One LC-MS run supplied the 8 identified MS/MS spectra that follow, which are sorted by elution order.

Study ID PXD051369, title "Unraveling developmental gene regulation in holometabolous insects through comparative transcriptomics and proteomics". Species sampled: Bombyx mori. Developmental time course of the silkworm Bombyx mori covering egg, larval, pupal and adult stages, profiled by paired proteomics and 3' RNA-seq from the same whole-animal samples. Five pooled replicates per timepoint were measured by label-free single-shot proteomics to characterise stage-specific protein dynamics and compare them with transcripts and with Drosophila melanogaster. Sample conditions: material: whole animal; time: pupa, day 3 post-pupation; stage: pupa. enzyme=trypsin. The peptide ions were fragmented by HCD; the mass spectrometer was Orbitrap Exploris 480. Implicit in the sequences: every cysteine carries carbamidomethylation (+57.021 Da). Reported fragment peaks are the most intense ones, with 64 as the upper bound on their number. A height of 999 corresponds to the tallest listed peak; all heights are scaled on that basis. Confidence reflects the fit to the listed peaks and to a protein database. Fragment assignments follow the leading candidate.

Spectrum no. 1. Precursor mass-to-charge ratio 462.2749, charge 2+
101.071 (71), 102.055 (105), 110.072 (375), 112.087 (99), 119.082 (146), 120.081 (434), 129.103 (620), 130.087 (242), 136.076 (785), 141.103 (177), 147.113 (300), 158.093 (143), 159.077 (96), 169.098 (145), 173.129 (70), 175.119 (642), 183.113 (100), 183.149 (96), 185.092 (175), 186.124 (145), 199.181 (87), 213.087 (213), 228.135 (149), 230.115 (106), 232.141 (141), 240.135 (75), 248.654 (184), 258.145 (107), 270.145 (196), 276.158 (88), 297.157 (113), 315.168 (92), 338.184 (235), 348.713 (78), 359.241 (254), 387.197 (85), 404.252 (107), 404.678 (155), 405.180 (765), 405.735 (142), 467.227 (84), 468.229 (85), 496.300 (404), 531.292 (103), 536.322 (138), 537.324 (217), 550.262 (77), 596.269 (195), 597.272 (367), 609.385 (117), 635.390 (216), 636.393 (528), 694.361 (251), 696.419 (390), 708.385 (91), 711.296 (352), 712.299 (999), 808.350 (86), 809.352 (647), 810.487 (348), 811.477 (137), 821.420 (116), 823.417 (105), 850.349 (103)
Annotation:
110.072 → imm(H)
112.087 → imm(R-NH3)
158.093 → y(1)-NH3
175.119 → y(1)
228.135 → b(2)
248.654 → y(4)++
297.157 → b(3)-H2O
315.168 → b(3)
338.184 → int. SLH
348.713 → y(6)++
359.241 → y(3)
405.735 → y(7)++
496.300 → y(4)
609.385 → y(5)
696.419 → y(6)
Rank 1: INSLHALR
Conf.: secure, 99%

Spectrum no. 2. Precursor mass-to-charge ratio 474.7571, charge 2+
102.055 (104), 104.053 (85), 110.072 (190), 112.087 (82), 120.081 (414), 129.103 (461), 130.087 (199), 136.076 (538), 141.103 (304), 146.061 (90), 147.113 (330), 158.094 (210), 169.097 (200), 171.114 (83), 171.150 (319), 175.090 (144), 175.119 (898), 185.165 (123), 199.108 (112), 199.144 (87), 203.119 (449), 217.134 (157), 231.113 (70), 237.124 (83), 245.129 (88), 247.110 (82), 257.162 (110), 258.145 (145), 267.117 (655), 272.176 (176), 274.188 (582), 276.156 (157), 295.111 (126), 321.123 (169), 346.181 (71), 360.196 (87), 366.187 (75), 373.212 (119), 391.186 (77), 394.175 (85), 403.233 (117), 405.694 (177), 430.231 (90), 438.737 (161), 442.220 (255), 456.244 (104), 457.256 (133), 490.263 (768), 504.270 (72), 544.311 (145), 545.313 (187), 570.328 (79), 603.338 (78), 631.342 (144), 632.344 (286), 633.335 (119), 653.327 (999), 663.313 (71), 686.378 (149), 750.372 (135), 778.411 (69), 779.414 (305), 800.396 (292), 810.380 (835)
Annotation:
102.055 → imm(E)
104.053 → imm(M)
129.103 → y(1)-H2O
130.087 → y(1)-NH3
147.113 → y(1)
171.150 → a(2)
199.144 → b(2)
258.145 → y(2)-H2O
276.156 → y(2)
346.181 → b(3)
391.186 → y(3)
504.270 → y(4)
603.338 → y(5)
686.378 → y(6)-CH4SO
750.372 → y(6)
Rank 1: VVM[Oxidation]VIDEK
Conf.: probable, 90%
Probably co-isolated: M[Oxidation]FYSEVR, charge 2, m/z 474.22; its peaks: y(1) 175.119, y(2) 274.188, b(2) 295.111, y(3) 403.233, y(4) 490.263, y(5) 653.327, y(6) 800.396

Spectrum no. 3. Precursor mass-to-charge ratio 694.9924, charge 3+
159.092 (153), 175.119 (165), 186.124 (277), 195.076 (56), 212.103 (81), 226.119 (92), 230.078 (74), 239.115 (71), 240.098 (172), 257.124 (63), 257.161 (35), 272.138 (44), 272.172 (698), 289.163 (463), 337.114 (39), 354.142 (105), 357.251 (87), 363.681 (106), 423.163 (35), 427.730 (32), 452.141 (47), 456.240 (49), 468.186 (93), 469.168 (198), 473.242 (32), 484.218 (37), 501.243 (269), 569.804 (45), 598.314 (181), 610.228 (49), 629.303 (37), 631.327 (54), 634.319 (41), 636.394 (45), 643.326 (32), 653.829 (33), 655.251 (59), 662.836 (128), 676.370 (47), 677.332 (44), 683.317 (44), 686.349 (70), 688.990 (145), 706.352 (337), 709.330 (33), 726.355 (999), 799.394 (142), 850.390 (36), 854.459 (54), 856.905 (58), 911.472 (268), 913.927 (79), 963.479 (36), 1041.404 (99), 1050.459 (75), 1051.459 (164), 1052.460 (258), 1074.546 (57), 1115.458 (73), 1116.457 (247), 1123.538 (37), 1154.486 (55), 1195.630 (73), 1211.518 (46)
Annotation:
159.092 → imm(W)
175.119 → y(1)
186.124 → int. GK
226.119 → int. PQ
230.078 → int. ND
239.115 → b(2)-H2O
240.098 → b(2)-NH3
257.124 → b(2)
272.138 → y(2)-NH3
289.163 → y(2)
354.142 → b(3)-NH3
363.681 → y(6)++
427.730 → y(7)++
456.240 → y(8)++
468.186 → b(4)-H2O
469.168 → b(4)-NH3
484.218 → y(4)-NH3
501.243 → y(4)
569.804 → y(11)++
598.314 → y(12)++
629.303 → y(5)
653.829 → y(13)-H2O++
655.251 → b(5)-NH3
662.836 → y(13)++
688.990 → prec-H2O+++
706.352 → y(14)++
709.330 → y(6)-NH3
726.355 → y(6)
799.394 → y(15)++
856.905 → y(16)++
911.472 → y(8)
913.927 → y(17)++
1041.404 → b(10)-H2O
1154.486 → b(11)-H2O
1195.630 → y(12)
1211.518 → b(12)-H2O
Rank 1: QQNDWSEGGGIGKPQPDNR
Conf.: secure, 99%

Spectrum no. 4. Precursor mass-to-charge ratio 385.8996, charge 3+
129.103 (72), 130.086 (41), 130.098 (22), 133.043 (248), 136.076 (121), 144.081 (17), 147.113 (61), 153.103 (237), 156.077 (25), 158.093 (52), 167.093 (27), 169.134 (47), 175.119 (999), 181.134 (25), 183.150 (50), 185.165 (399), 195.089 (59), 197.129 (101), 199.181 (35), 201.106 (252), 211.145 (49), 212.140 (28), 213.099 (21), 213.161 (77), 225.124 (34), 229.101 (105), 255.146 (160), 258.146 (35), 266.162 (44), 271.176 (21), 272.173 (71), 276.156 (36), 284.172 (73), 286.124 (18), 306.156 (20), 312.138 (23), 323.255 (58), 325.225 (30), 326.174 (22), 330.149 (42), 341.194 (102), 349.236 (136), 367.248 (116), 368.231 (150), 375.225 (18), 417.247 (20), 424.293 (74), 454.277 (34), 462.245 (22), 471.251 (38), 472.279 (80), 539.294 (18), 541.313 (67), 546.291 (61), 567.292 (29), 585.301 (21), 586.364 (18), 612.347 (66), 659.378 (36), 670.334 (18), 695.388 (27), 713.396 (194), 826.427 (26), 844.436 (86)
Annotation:
129.103 → y(1)-H2O
130.086 → y(1)-NH3
136.076 → imm(Y)
147.113 → y(1)
211.145 → b(2)-NH3
258.146 → y(2)-H2O
276.156 → y(2)
325.225 → b(3)
375.225 → y(3)
424.293 → b(4)
472.279 → y(4)
Rank 1: KVPVPYPVEK
Conf.: probable, 90%

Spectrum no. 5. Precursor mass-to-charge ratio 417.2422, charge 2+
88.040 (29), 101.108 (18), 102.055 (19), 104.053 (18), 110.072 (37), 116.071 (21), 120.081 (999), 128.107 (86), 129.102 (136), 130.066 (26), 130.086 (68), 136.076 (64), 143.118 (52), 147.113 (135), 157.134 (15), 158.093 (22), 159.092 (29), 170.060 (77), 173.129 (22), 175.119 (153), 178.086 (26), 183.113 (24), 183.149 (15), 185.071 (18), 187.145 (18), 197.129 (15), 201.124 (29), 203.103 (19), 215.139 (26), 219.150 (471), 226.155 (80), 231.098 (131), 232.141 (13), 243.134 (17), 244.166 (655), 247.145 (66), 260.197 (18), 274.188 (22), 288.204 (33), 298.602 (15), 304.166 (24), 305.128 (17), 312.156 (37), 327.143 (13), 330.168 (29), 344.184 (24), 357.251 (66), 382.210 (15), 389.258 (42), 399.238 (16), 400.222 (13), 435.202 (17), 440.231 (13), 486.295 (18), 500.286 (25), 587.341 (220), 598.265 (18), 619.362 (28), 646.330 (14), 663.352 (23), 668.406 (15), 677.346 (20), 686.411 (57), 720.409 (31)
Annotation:
101.108 → imm(K)
102.055 → imm(E)
120.081 → imm(F)
129.102 → y(1)-H2O
130.086 → y(1)-NH3
147.113 → y(1)
173.129 → int. VT-CO
183.113 → int. VT-H2O
201.124 → int. VT
203.103 → int. TE-CO
215.139 → int. EI-CO
219.150 → a(2)
226.155 → y(2)-H2O
231.098 → int. TE
243.134 → int. EI
244.166 → y(2)
247.145 → b(2)
312.156 → int. VTE-H2O
330.168 → int. VTE
344.184 → int. TEI
357.251 → y(3)
486.295 → y(4)
587.341 → y(5)
668.406 → y(6)-H2O
686.411 → y(6)
Rank 1: FVTEIPK
Conf.: secure, 99%

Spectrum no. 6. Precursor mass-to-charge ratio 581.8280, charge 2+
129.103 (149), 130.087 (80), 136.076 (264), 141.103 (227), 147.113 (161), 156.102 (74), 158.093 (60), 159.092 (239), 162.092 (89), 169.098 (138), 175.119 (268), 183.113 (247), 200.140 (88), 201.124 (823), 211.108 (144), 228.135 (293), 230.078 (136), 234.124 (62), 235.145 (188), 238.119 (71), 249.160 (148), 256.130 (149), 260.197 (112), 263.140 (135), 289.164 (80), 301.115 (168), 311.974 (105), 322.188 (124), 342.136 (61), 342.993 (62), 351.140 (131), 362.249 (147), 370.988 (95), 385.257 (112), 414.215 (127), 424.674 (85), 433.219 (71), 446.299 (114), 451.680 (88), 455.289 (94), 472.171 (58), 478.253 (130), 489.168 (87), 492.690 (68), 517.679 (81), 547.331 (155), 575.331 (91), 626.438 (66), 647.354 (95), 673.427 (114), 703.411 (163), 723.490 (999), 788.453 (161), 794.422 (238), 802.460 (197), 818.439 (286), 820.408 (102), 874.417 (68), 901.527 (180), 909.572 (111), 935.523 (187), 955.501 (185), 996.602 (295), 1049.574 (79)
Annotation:
129.103 → y(1)-H2O
130.087 → y(1)-NH3
147.113 → y(1)
200.140 → a(2)
211.108 → b(2)-NH3
228.135 → b(2)
260.197 → y(2)
446.299 → y(4)
673.427 → y(6)
788.453 → y(7)
935.523 → y(8)
1049.574 → y(9)
Rank 1: LNFDNLSVLK
Conf.: secure, 99%

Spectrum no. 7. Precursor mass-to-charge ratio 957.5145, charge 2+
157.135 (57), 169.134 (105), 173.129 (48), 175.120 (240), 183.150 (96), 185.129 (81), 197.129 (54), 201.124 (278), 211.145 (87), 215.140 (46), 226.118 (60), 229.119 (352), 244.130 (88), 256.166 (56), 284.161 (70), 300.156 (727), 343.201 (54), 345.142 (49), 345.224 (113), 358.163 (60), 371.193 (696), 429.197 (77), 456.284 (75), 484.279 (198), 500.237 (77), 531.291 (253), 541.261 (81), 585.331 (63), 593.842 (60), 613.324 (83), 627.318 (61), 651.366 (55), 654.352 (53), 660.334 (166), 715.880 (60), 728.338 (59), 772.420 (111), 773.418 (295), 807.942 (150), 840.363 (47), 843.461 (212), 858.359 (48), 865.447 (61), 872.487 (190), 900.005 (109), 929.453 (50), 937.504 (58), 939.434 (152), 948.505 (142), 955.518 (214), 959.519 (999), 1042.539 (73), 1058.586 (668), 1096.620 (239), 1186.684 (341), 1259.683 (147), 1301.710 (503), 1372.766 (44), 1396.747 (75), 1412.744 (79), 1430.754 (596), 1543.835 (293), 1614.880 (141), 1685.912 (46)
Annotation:
157.135 → int. LA-CO
175.120 → y(1)
185.129 → int. LA
201.124 → a(2)
229.119 → b(2)
244.130 → int. DK
256.166 → int. LAA
300.156 → b(3)
343.201 → a(4)
345.224 → y(3)
358.163 → int. LED
371.193 → b(4)
429.197 → int. ALED
456.284 → a(5)
484.279 → b(5)
531.291 → y(5)
585.331 → y(11)-NH3++
593.842 → y(11)++
613.324 → b(6)
660.334 → y(6)
715.880 → y(13)++
772.420 → y(14)++
773.418 → y(7)
807.942 → y(15)++
843.461 → y(16)++
872.487 → y(8)
900.005 → y(17)++
937.504 → b(9)-H2O
948.505 → prec-H2O++
955.518 → b(9)
959.519 → y(9)
1042.539 → b(10)
1058.586 → y(10)
1186.684 → y(11)
1301.710 → y(12)
1412.744 → y(13)-H2O
1430.754 → y(13)
1543.835 → y(14)
1614.880 → y(15)
1685.912 → y(16)
Rank 1: DLAALEDKVSVLEGEAVR
Conf.: secure, 99%

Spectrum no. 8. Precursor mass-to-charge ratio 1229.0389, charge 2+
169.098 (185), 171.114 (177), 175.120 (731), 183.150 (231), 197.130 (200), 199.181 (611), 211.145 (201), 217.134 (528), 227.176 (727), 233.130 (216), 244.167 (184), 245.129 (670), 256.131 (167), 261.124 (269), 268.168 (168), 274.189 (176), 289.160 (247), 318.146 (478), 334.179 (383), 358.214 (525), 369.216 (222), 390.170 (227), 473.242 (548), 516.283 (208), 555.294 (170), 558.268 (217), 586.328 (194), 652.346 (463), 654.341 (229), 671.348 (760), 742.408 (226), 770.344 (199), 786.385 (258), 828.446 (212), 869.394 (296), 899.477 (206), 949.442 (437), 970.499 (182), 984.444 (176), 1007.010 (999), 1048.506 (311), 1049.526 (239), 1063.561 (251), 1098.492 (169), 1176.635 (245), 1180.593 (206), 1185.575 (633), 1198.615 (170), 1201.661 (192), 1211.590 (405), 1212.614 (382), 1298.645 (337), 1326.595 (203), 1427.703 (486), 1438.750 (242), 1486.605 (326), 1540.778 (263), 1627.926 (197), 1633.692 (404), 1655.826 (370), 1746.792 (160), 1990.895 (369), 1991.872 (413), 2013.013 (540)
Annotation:
175.120 → y(1)
245.129 → y(2)-NH3
318.146 → b(3)-H2O
770.344 → y(6)
869.394 → y(7)
984.444 → y(8)
1098.492 → y(9)
1326.595 → y(11)
1486.605 → y(12)
1633.692 → y(13)
1746.792 → y(14)
1990.895 → y(16)
Rank 1: FSTMPFLFCDLNDVCNYASR
Conf.: probable, 90%